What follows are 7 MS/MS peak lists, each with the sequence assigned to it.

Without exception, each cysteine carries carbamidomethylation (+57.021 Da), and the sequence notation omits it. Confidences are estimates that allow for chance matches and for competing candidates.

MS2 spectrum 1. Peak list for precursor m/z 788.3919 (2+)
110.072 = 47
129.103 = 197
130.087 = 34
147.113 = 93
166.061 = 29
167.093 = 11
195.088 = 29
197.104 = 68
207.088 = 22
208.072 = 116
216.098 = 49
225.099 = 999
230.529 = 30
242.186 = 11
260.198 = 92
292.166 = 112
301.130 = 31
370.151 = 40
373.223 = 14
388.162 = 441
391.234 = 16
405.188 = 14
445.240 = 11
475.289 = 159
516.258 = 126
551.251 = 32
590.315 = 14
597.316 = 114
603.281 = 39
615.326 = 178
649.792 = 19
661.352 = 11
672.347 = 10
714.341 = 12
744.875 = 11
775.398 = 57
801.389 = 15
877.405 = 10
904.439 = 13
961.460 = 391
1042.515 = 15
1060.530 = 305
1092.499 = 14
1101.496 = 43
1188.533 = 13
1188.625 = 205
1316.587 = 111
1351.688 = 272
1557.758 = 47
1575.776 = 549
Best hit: SHYKVGENADSQIK
Estimated confidence: confident
Other possibilities: none found
Precursor error: +0.2 ppm
Share of listed intensity explained: 93%
Residues whose order the peaks leave open: none
Peaks accounted for:
110.072 = 47 = imm H
129.103 = 197 = y1-18
130.087 = 34 = y1-17
147.113 = 93 = y1
166.061 = 29 = ?
167.093 = 11 = ?
195.088 = 29 = ?
197.104 = 68 = a2
207.088 = 22 = b2-18
208.072 = 116 = ?
216.098 = 49 = int(SQ)
225.099 = 999 = b2
230.529 = 30 = ?
242.186 = 11 = y2-18
260.198 = 92 = y2
292.166 = 112 = int(YK)
301.130 = 31 = int(HY)
370.151 = 40 = b3-18
373.223 = 14 = ?
388.162 = 441 = b3
391.234 = 16 = int(YKV)
405.188 = 14 = ?
445.240 = 11 = ?
475.289 = 159 = y4
516.258 = 126 = b4
551.251 = 32 = b10^2
590.315 = 14 = y5
597.316 = 114 = b5-18
603.281 = 39 = ?
615.326 = 178 = b5
649.792 = 19 = b12-18^2
661.352 = 11 = y6
672.347 = 10 = b6
714.341 = 12 = ?
744.875 = 11 = y13^2
775.398 = 57 = y7
801.389 = 15 = b7
877.405 = 10 = ?
904.439 = 13 = y8
961.460 = 391 = y9
1042.515 = 15 = y10-18
1060.530 = 305 = y10
1092.499 = 14 = ?
1101.496 = 43 = b10
1188.533 = 13 = b11
1188.625 = 205 = y11
1316.587 = 111 = b12
1351.688 = 272 = y12
1557.758 = 47 = ?
1575.776 = 549 = precursor

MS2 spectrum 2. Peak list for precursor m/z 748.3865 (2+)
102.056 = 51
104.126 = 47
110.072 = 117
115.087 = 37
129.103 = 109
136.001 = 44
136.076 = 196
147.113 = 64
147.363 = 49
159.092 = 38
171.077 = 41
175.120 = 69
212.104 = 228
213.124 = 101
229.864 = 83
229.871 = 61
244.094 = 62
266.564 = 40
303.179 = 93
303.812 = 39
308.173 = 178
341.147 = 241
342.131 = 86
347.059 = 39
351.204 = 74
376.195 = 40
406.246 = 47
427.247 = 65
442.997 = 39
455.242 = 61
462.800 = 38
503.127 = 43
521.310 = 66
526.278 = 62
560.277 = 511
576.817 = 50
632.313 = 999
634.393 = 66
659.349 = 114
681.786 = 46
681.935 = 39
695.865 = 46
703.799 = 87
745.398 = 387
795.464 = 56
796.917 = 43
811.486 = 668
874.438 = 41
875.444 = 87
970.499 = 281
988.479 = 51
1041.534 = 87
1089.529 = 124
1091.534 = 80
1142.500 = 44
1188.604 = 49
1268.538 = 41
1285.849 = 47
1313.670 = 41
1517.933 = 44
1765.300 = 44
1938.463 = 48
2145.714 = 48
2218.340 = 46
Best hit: LGHFAPVDAVADQR
Estimated confidence: fairly confident
Other possibilities: none found
Precursor error: +0.3 ppm
Share of listed intensity explained: 17%
Residues whose order the peaks leave open: L1-H3, P6-D8, A9-D12
Peaks accounted for:
102.056 = 51 = ?
104.126 = 47 = ?
110.072 = 117 = imm H
115.087 = 37 = ?
129.103 = 109 = ?
136.001 = 44 = ?
136.076 = 196 = ?
147.113 = 64 = ?
147.363 = 49 = ?
159.092 = 38 = ?
171.077 = 41 = ?
175.120 = 69 = y1
212.104 = 228 = ?
213.124 = 101 = ?
229.864 = 83 = ?
229.871 = 61 = ?
244.094 = 62 = ?
266.564 = 40 = ?
303.179 = 93 = y2
303.812 = 39 = ?
308.173 = 178 = b3
341.147 = 241 = ?
342.131 = 86 = ?
347.059 = 39 = ?
351.204 = 74 = ?
376.195 = 40 = ?
406.246 = 47 = ?
427.247 = 65 = a4
442.997 = 39 = ?
455.242 = 61 = b4
462.800 = 38 = ?
503.127 = 43 = ?
521.310 = 66 = ?
526.278 = 62 = b5
560.277 = 511 = ?
576.817 = 50 = ?
632.313 = 999 = ?
634.393 = 66 = ?
659.349 = 114 = y6
681.786 = 46 = ?
681.935 = 39 = ?
695.865 = 46 = ?
703.799 = 87 = ?
745.398 = 387 = ?
795.464 = 56 = ?
796.917 = 43 = ?
811.486 = 668 = ?
874.438 = 41 = ?
875.444 = 87 = ?
970.499 = 281 = y9
988.479 = 51 = ?
1041.534 = 87 = y10
1089.529 = 124 = ?
1091.534 = 80 = ?
1142.500 = 44 = ?
1188.604 = 49 = y11
1268.538 = 41 = ?
1285.849 = 47 = ?
1313.670 = 41 = ?
1517.933 = 44 = ?
1765.300 = 44 = ?
1938.463 = 48 = ?
2145.714 = 48 = ?
2218.340 = 46 = ?

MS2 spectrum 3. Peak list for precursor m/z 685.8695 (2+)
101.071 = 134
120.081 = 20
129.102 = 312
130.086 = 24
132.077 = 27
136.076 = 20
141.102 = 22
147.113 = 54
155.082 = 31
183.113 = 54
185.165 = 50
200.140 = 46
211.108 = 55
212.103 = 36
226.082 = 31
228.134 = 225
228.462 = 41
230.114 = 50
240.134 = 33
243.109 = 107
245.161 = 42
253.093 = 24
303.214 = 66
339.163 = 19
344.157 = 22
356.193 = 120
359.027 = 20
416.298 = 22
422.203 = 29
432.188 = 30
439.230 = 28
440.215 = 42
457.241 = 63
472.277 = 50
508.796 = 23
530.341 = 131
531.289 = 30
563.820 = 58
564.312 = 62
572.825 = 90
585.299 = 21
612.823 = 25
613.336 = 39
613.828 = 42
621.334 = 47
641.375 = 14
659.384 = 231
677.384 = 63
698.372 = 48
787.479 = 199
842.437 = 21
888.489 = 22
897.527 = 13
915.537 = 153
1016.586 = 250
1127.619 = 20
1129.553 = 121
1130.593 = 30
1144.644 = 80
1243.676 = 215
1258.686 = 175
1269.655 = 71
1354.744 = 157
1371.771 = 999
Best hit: KIPGYNPEPVEK
Estimated confidence: fairly confident
Other possibilities: none found
Precursor error: +0.2 ppm
Share of listed intensity explained: 12%
Residues whose order the peaks leave open: K1-I2, P3-N6, P7-E8, P9-E11
Peaks accounted for:
101.071 = 134 = ?
120.081 = 20 = ?
129.102 = 312 = y1-18
130.086 = 24 = y1-17
132.077 = 27 = ?
136.076 = 20 = imm Y
141.102 = 22 = ?
147.113 = 54 = y1
155.082 = 31 = ?
183.113 = 54 = ?
185.165 = 50 = ?
200.140 = 46 = ?
211.108 = 55 = ?
212.103 = 36 = ?
226.082 = 31 = ?
228.134 = 225 = ?
228.462 = 41 = ?
230.114 = 50 = ?
240.134 = 33 = ?
243.109 = 107 = ?
245.161 = 42 = ?
253.093 = 24 = ?
303.214 = 66 = ?
339.163 = 19 = ?
344.157 = 22 = ?
356.193 = 120 = ?
359.027 = 20 = ?
416.298 = 22 = ?
422.203 = 29 = ?
432.188 = 30 = ?
439.230 = 28 = ?
440.215 = 42 = ?
457.241 = 63 = ?
472.277 = 50 = y4
508.796 = 23 = ?
530.341 = 131 = ?
531.289 = 30 = ?
563.820 = 58 = ?
564.312 = 62 = ?
572.825 = 90 = ?
585.299 = 21 = ?
612.823 = 25 = b11^2
613.336 = 39 = ?
613.828 = 42 = ?
621.334 = 47 = ?
641.375 = 14 = ?
659.384 = 231 = ?
677.384 = 63 = ?
698.372 = 48 = y6
787.479 = 199 = ?
842.437 = 21 = ?
888.489 = 22 = ?
897.527 = 13 = ?
915.537 = 153 = ?
1016.586 = 250 = ?
1127.619 = 20 = ?
1129.553 = 121 = y10
1130.593 = 30 = ?
1144.644 = 80 = ?
1243.676 = 215 = ?
1258.686 = 175 = ?
1269.655 = 71 = ?
1354.744 = 157 = ?
1371.771 = 999 = ?

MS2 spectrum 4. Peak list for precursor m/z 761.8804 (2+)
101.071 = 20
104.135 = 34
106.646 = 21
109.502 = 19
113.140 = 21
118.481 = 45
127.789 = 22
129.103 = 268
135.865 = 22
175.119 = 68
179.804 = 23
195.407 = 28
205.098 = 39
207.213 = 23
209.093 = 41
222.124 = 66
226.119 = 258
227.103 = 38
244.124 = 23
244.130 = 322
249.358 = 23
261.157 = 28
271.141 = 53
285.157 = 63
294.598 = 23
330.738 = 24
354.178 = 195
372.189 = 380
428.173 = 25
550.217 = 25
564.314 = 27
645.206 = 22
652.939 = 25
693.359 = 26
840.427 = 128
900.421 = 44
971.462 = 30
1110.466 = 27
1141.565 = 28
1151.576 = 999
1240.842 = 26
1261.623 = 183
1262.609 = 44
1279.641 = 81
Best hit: DKQPDVFEFLER
Estimated confidence: confident
Other possibilities: none found
Precursor error: -0.1 ppm
Share of listed intensity explained: 71%
Residues whose order the peaks leave open: D1-K2, P4-V6, F9-E11
Peaks accounted for:
101.071 = 20 = imm Q
104.135 = 34 = ?
106.646 = 21 = ?
109.502 = 19 = ?
113.140 = 21 = ?
118.481 = 45 = ?
127.789 = 22 = ?
129.103 = 268 = ?
135.865 = 22 = ?
175.119 = 68 = y1
179.804 = 23 = ?
195.407 = 28 = ?
205.098 = 39 = ?
207.213 = 23 = ?
209.093 = 41 = ?
222.124 = 66 = ?
226.119 = 258 = b2-18
227.103 = 38 = b2-17
244.124 = 23 = ?
244.130 = 322 = b2
249.358 = 23 = ?
261.157 = 28 = ?
271.141 = 53 = ?
285.157 = 63 = ?
294.598 = 23 = ?
330.738 = 24 = ?
354.178 = 195 = b3-18
372.189 = 380 = b3
428.173 = 25 = ?
550.217 = 25 = ?
564.314 = 27 = y4
645.206 = 22 = ?
652.939 = 25 = ?
693.359 = 26 = y5
840.427 = 128 = y6
900.421 = 44 = ?
971.462 = 30 = ?
1110.466 = 27 = ?
1141.565 = 28 = ?
1151.576 = 999 = y9
1240.842 = 26 = ?
1261.623 = 183 = y10-18
1262.609 = 44 = y10-17
1279.641 = 81 = y10

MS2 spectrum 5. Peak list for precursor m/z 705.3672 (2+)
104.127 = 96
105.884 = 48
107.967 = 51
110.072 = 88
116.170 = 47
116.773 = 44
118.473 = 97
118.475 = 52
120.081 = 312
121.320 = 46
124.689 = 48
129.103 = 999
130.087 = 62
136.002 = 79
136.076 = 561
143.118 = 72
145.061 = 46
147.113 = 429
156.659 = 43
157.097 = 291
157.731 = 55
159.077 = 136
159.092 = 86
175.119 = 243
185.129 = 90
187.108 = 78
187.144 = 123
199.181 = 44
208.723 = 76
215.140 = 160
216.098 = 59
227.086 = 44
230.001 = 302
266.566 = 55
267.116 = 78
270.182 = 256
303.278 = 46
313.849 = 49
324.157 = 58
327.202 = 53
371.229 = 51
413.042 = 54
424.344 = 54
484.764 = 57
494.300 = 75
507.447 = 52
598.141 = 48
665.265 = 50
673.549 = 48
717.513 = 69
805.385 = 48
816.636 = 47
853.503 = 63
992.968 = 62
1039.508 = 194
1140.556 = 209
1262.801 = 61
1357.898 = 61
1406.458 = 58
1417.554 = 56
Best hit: GVITGSGSAADLFSK
Estimated confidence: fairly confident
Other possibilities: none found
Precursor error: +0.0 ppm
Share of listed intensity explained: 48%
Residues whose order the peaks leave open: G1-V2, G5-D11, L12-S14
Peaks accounted for:
104.127 = 96 = ?
105.884 = 48 = ?
107.967 = 51 = ?
110.072 = 88 = ?
116.170 = 47 = ?
116.773 = 44 = ?
118.473 = 97 = ?
118.475 = 52 = ?
120.081 = 312 = imm F
121.320 = 46 = ?
124.689 = 48 = ?
129.103 = 999 = a2
130.087 = 62 = y1-17
136.002 = 79 = ?
136.076 = 561 = ?
143.118 = 72 = ?
145.061 = 46 = int(GS)
147.113 = 429 = y1
156.659 = 43 = ?
157.097 = 291 = b2
157.731 = 55 = ?
159.077 = 136 = int(TG)
159.092 = 86 = ?
175.119 = 243 = ?
185.129 = 90 = ?
187.108 = 78 = ?
187.144 = 123 = int(IT-28)
199.181 = 44 = ?
208.723 = 76 = ?
215.140 = 160 = int(IT)
216.098 = 59 = int(GSA)
227.086 = 44 = ?
230.001 = 302 = ?
266.566 = 55 = ?
267.116 = 78 = ?
270.182 = 256 = b3
303.278 = 46 = ?
313.849 = 49 = ?
324.157 = 58 = ?
327.202 = 53 = ?
371.229 = 51 = b4
413.042 = 54 = ?
424.344 = 54 = ?
484.764 = 57 = ?
494.300 = 75 = y4
507.447 = 52 = ?
598.141 = 48 = ?
665.265 = 50 = ?
673.549 = 48 = ?
717.513 = 69 = ?
805.385 = 48 = ?
816.636 = 47 = ?
853.503 = 63 = ?
992.968 = 62 = ?
1039.508 = 194 = y11
1140.556 = 209 = y12
1262.801 = 61 = ?
1357.898 = 61 = ?
1406.458 = 58 = ?
1417.554 = 56 = ?

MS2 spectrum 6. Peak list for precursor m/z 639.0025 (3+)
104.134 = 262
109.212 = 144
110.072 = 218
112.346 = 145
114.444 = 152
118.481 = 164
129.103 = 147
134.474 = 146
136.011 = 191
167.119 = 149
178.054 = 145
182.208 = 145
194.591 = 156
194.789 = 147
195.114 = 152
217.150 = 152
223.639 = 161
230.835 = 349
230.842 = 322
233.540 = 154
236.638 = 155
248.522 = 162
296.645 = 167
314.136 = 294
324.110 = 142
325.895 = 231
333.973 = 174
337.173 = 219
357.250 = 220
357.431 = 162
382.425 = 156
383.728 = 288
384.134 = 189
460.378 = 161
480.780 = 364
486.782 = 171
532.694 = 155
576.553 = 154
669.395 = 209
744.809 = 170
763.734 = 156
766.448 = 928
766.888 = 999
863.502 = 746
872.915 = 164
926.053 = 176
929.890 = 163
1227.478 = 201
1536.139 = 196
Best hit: QKEQQPTDPPPPPTNLK
Estimated confidence: fairly confident
Other possibilities: none found
Precursor error: +0.5 ppm
Share of listed intensity explained: 26%
Residues whose order the peaks leave open: Q1-D8, P12-K17
Peaks accounted for:
104.134 = 262 = ?
109.212 = 144 = ?
110.072 = 218 = ?
112.346 = 145 = ?
114.444 = 152 = ?
118.481 = 164 = ?
129.103 = 147 = y1-18
134.474 = 146 = ?
136.011 = 191 = ?
167.119 = 149 = ?
178.054 = 145 = ?
182.208 = 145 = ?
194.591 = 156 = ?
194.789 = 147 = ?
195.114 = 152 = ?
217.150 = 152 = ?
223.639 = 161 = ?
230.835 = 349 = ?
230.842 = 322 = ?
233.540 = 154 = ?
236.638 = 155 = ?
248.522 = 162 = ?
296.645 = 167 = ?
314.136 = 294 = int(PTD)
324.110 = 142 = ?
325.895 = 231 = ?
333.973 = 174 = ?
337.173 = 219 = ?
357.250 = 220 = ?
357.431 = 162 = ?
382.425 = 156 = ?
383.728 = 288 = y7^2
384.134 = 189 = ?
460.378 = 161 = ?
480.780 = 364 = y9^2
486.782 = 171 = ?
532.694 = 155 = ?
576.553 = 154 = ?
669.395 = 209 = y6
744.809 = 170 = ?
763.734 = 156 = ?
766.448 = 928 = y7
766.888 = 999 = ?
863.502 = 746 = y8
872.915 = 164 = ?
926.053 = 176 = ?
929.890 = 163 = ?
1227.478 = 201 = ?
1536.139 = 196 = ?

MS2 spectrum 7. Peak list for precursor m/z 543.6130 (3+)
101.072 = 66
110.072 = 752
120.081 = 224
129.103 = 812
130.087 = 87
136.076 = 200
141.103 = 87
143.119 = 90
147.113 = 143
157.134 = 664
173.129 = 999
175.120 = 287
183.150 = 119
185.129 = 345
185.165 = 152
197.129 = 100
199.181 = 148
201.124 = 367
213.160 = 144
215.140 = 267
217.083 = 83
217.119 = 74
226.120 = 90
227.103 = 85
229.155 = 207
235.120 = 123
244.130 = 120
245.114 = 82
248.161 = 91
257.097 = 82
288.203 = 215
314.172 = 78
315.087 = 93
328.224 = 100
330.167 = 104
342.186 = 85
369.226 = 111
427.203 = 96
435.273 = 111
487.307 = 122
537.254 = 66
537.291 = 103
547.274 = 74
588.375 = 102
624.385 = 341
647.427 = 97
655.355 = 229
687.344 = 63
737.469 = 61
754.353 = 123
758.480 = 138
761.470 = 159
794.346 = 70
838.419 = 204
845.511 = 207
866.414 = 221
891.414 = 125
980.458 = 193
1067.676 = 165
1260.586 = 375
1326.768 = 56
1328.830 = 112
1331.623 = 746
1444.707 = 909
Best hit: ALLAANEEEDREIR
Estimated confidence: fairly confident
Other possibilities: none found
Precursor error: +0.4 ppm
Share of listed intensity explained: 27%
Residues whose order the peaks leave open: A1-L2, A5-E12
Peaks accounted for:
101.072 = 66 = ?
110.072 = 752 = ?
120.081 = 224 = ?
129.103 = 812 = ?
130.087 = 87 = ?
136.076 = 200 = ?
141.103 = 87 = ?
143.119 = 90 = ?
147.113 = 143 = ?
157.134 = 664 = a2
173.129 = 999 = ?
175.120 = 287 = y1
183.150 = 119 = ?
185.129 = 345 = b2
185.165 = 152 = ?
197.129 = 100 = ?
199.181 = 148 = ?
201.124 = 367 = ?
213.160 = 144 = ?
215.140 = 267 = ?
217.083 = 83 = ?
217.119 = 74 = ?
226.120 = 90 = ?
227.103 = 85 = ?
229.155 = 207 = ?
235.120 = 123 = ?
244.130 = 120 = ?
245.114 = 82 = ?
248.161 = 91 = ?
257.097 = 82 = ?
288.203 = 215 = y2
314.172 = 78 = ?
315.087 = 93 = ?
328.224 = 100 = ?
330.167 = 104 = ?
342.186 = 85 = ?
369.226 = 111 = ?
427.203 = 96 = ?
435.273 = 111 = ?
487.307 = 122 = ?
537.254 = 66 = ?
537.291 = 103 = ?
547.274 = 74 = ?
588.375 = 102 = ?
624.385 = 341 = ?
647.427 = 97 = ?
655.355 = 229 = ?
687.344 = 63 = ?
737.469 = 61 = ?
754.353 = 123 = ?
758.480 = 138 = ?
761.470 = 159 = ?
794.346 = 70 = ?
838.419 = 204 = ?
845.511 = 207 = ?
866.414 = 221 = ?
891.414 = 125 = ?
980.458 = 193 = ?
1067.676 = 165 = ?
1260.586 = 375 = y10
1326.768 = 56 = ?
1328.830 = 112 = ?
1331.623 = 746 = y11
1444.707 = 909 = y12

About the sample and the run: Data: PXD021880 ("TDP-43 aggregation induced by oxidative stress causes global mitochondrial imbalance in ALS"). Sampled organism(s): Mus musculus. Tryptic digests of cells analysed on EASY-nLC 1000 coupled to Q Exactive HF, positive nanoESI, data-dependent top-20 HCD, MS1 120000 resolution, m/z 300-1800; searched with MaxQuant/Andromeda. The proteins had been digested by trypsin. Mass spectrometer used: Q Exactive HF. Note that fragments of known charge are reported as if singly charged.